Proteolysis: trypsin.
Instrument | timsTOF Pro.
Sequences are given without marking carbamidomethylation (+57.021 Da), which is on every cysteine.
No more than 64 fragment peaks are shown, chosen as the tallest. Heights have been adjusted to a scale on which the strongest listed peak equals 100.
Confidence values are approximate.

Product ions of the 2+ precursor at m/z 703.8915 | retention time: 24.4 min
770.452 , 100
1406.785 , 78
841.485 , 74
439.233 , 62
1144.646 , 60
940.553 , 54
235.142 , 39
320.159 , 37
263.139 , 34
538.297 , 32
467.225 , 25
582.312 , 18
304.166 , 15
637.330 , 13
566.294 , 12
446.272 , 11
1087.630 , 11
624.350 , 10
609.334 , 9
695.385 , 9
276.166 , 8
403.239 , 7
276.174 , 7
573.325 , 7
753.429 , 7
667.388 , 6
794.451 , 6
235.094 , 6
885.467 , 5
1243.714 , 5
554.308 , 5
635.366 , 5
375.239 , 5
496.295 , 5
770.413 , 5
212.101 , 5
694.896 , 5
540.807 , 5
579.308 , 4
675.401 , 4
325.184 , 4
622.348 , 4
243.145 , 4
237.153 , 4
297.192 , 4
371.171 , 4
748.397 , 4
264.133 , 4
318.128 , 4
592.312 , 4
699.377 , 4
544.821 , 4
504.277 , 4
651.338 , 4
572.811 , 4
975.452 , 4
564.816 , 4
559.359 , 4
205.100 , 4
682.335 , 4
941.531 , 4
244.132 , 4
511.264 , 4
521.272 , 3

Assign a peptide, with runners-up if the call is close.
#1 YVGFVAPNLWIK (confidence 99%)

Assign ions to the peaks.
212.101 is int(PN), 235.142 is a2, 263.139 is b2, 304.166 is int(VGF), 320.159 is b3, 325.184 is int(PNL), 439.233 is a4, 446.272 is y3, 467.225 is b4, 511.264 is int(PNLW), 538.297 is a5, 559.359 is y4, 566.294 is b5, 609.334 is a6, 624.350 is int(PNLWI), 637.330 is b6, 694.896 is parent-18^2+, 695.385 is parent-17^2+, 753.429 is y6-17, 770.452 is y6, 841.485 is y7, 940.553 is y8, 1087.630 is y9, 1144.646 is y10, 1243.714 is y11, 1406.785 is parent